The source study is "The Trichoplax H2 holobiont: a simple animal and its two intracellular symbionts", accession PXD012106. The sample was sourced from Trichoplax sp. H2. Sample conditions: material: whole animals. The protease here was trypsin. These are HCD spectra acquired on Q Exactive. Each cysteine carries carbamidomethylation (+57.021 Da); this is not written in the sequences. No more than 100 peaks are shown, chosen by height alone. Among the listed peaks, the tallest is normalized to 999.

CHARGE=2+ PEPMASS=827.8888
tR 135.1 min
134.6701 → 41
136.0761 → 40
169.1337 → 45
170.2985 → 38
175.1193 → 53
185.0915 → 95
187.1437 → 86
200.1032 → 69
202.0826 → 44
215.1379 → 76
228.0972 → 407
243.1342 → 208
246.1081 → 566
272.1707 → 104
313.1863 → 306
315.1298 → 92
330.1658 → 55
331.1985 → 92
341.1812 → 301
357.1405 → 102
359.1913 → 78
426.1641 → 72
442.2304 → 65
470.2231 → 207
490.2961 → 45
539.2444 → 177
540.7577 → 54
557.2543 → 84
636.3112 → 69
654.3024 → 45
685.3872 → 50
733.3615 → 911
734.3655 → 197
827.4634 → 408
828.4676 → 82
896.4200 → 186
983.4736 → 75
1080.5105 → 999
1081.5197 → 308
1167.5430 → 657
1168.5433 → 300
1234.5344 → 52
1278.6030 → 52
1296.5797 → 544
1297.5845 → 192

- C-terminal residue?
  That is arginine (R).

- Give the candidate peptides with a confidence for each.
  SGTIESPSYPSNYPR
Certainty: 99%
Also possible: none in contention

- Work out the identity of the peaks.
  immonium Y 136.0761
y1 175.1193
internal SP 185.0915
internal TI-CO 187.1437
internal SN 202.0826
internal TI 215.1379
b3-H2O 228.0972
internal IE 243.1342
b3 246.1081
y2 272.1707
internal IES 330.1658
a4 331.1985
b4-H2O 341.1812
b4 359.1913
b5-H2O 470.2231
y9++ 540.7577
b6-H2O 557.2543
y5 636.3112
b7-H2O 654.3024
y6 733.3615
y6 isotope 734.3655
y7 896.4200
y9 1080.5105
y9 isotope 1081.5197
y10 1167.5430
y10 isotope 1168.5433
y11 1296.5797
y11 isotope 1297.5845

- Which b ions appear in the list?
  b3 and b4.

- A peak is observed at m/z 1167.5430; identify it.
  m/z 1167.5430 is identified as y10, representing the last 10 residues (SPSYPSNYPR), charge 1+.